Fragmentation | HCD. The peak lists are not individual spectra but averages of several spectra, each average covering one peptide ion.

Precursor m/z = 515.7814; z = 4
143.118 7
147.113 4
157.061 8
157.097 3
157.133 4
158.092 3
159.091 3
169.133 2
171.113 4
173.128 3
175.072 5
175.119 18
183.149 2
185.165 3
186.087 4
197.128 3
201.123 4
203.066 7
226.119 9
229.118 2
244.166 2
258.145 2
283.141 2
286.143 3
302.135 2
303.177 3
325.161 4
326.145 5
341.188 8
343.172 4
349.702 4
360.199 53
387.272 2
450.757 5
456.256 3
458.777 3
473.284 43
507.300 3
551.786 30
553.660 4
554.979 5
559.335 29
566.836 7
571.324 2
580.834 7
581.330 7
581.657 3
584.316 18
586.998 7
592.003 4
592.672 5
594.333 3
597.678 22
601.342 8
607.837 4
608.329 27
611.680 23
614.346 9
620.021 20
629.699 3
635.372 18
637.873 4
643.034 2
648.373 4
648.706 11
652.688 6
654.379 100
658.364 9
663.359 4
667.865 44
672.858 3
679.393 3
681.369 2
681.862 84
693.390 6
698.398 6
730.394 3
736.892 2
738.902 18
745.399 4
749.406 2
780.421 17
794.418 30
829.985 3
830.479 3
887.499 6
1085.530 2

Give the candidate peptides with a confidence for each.
SDVLRPYRDLFPQIGQR [0.99]

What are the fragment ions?
681.862 -> b11++; 360.199 -> y3; 473.284 -> y4; 794.418 -> b13++; 551.786 -> b9++; 608.329 -> b10++; 620.021 -> y15+++; 584.316 -> y5-NH3; 175.119 -> y1; 226.119 -> internal PQ; 658.364 -> y16+++; 601.342 -> y5; 341.188 -> y6-NH3++; 586.998 -> y14+++; 143.118 -> internal IG-CO; 203.066 -> b2; 698.398 -> y6; 175.072 -> a2; 201.123 -> internal DL-CO; 349.702 -> y6++; 186.087 -> internal GQ; 745.399 -> y12++; 343.172 -> y3-NH3; 171.113 -> internal IG; 730.394 -> b12++; 672.858 -> b11-H2O++; 303.177 -> y2; 158.092 -> y1-NH3; 456.256 -> y4-NH3; 1085.530 -> b9-NH3; 302.135 -> b3; 571.324 -> b5; 681.369 -> y6-NH3; 736.892 -> y12-NH3++; 229.118 -> internal DL